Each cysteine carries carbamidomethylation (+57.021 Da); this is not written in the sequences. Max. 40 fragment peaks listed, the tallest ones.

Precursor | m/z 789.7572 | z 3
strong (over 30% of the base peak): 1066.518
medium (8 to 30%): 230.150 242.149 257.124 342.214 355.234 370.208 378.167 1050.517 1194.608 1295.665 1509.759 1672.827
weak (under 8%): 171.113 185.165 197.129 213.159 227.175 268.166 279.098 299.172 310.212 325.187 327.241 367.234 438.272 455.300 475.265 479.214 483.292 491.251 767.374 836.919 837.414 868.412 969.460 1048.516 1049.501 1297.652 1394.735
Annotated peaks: nothing assigned
ID: no peptide assigned
Precursor neutral mass: 2366.250 Da

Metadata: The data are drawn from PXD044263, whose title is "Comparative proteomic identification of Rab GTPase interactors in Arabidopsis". This sample is of Arabidopsis thaliana origin. Experimental condition: strain: Col-0; material: roots; treatment: naphthyl acetic acid; dose: 5 µM; time: 3 days after treatment (17 days growth); medium: 0.3x Murashige and Skoog, 1% sucrose, liquid; extract: anti-GFP co-immunoprecipitation of crosslinked microsomes. Proteolysis: trypsin. The mass spectrometer was Q Exactive.